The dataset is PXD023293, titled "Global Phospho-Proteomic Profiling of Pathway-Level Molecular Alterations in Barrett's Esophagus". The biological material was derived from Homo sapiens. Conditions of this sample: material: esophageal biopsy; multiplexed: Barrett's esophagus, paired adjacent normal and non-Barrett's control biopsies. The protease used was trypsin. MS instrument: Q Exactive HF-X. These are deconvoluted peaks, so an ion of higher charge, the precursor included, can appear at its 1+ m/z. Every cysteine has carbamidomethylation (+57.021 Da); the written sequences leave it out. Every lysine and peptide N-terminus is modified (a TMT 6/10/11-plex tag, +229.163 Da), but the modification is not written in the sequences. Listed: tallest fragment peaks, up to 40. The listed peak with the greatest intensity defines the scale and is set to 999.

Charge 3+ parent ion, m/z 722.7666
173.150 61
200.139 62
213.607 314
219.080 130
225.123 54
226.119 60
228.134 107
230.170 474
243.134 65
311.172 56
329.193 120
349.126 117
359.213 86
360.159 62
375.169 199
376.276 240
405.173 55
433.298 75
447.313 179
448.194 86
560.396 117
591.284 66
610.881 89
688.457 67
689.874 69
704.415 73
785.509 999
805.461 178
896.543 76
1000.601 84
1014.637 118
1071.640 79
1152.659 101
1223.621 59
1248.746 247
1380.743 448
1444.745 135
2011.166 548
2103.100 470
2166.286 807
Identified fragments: [(2166.286, "parent"), (230.170, "whole tag"), (1248.746, "b8"), (376.276, "y1"), (805.461, "y6"), (1014.637, "b6"), (1152.659, "y9"), (359.213, "b1"), (433.298, "y2"), (704.415, "y5")]
Proposed peptide: EVAGAKPHITAAEGK, probability 99%
Monoisotopic mass: 2165.2777 Da | Backbone bonds with an ion: 7 of 14 | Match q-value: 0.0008 | Protein: MICOS complex subunit MIC60 (IMMT, Q16891) | Residues: 316-330 | Neutral mass: 2165.278 Da | Stretches of unproven order: V2-K6, P7-H8, A11-E13